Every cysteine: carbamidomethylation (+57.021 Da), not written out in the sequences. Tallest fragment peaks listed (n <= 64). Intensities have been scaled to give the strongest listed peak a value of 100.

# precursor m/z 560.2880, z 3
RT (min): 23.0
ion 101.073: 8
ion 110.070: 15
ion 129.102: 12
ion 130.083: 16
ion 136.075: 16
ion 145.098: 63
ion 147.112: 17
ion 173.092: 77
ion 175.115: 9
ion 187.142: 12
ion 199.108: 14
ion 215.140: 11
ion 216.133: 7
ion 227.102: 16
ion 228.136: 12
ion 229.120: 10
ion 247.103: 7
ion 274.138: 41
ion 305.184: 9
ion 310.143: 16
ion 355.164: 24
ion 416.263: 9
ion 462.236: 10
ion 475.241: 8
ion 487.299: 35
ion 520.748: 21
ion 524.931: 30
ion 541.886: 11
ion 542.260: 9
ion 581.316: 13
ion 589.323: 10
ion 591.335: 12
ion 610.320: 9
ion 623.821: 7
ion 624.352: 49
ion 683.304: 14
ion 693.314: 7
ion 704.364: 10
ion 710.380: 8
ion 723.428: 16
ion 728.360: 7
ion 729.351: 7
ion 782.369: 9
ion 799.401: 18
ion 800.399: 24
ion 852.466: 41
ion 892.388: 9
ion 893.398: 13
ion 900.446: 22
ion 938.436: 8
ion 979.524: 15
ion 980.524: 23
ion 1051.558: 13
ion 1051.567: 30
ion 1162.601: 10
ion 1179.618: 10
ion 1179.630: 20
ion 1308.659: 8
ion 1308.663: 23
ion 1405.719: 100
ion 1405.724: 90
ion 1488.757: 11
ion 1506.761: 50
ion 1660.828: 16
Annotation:
y3 416.263
y4 487.299
y5 624.352
y6 723.428
y7 852.466
y8 980.524
y9 1051.567
y10 1179.618
y11 1308.663
y12 1405.719
y13 1506.761
b2 173.092
b3 274.138
y10-NH3 1162.601
y10-H2O^2+ 581.316
y13-H2O 1488.757
a2 145.098
TP internal 199.108
PE internal 227.102
EV internal 229.120
PEQ internal 355.164
immonium H 110.070
Matches: {"TATPEQAQEVHAQLR": "near certain"}
Modifications: none
Formula: C70H115N23O25
Theoretical neutral mass: 1677.8434 Da
Backbone bonds with an ion: 11 of 14
Organism: Ornithodoros moubata
Stretches of unproven order: T1-A2, Q13-R15

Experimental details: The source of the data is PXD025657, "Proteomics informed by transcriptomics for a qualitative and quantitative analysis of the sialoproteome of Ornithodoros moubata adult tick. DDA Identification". The sample was obtained from Ornithodoros moubata. Sample conditions: material: saliva; time: adult. Cleaved with trypsin. These spectra were measured on TripleTOF 6600.